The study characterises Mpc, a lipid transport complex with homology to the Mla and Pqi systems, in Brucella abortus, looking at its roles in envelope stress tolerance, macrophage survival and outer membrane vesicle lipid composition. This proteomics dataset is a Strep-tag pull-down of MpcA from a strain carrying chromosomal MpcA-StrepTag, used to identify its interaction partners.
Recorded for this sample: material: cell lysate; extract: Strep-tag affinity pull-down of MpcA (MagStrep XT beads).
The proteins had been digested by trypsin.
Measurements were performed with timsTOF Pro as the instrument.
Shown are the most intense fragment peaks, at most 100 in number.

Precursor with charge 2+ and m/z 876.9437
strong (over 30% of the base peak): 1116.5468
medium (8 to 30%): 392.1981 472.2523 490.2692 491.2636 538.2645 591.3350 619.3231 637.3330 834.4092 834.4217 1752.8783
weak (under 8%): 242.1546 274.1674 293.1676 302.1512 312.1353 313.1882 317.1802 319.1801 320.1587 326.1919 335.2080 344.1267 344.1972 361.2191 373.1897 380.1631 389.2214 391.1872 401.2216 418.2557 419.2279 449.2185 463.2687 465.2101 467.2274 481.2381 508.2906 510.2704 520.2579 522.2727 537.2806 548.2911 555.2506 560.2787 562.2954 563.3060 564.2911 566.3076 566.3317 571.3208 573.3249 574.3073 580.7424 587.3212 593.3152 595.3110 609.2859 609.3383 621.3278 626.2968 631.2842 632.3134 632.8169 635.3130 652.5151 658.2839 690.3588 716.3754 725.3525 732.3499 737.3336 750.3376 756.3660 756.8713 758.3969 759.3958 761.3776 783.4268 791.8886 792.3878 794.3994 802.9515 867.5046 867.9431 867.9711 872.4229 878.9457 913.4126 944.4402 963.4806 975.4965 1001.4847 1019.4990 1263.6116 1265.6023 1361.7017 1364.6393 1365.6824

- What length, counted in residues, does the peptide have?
  Length: 18 residues.

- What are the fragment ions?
  - 242.1546: b3
- 302.1512: internal FPG
- 320.1587: internal AFT
- 389.2214: b4
- 392.1981: y4
- 419.2279: internal VAFT
- 467.2274: internal AFTF
- 472.2523: b5-H2O
- 490.2692: b5
- 491.2636: y5
- 555.2506: internal PGQGSQ
- 562.2954: y6
- 609.3383: a6
- 619.3231: b6-H2O
- 632.3134: y13(2+)
- 632.8169: y13(2+) M+1
- 637.3330: b6
- 690.3588: y7
- 716.3754: b7-H2O
- 756.3660: y15(2+)
- 756.8713: y15(2+) M+1
- 759.3958: y8-H2O
- 791.8886: y16(2+)
- 792.3878: y16(2+) M+1
- 834.4092: y9
- 867.9431: prec-H2O(2+)
- 1001.4847: y11-H2O
- 1019.4990: y11
- 1116.5468: y12
- 1263.6116: y13
- 1361.7017: b14
- 1364.6393: y14
- 1752.8783: prec

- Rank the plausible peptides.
  AVAFTFPGQGSQAVGMGK
Certainty: 99%

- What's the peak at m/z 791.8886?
  The peak at m/z 791.8886 comes from y16(2+), that is, the last 16 residues (AFTFPGQGSQAVGMGK), charge 2+.

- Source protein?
  Malonyl CoA-acyl carrier protein transacylase (fabD, Q57ER0), residues 2 to 19.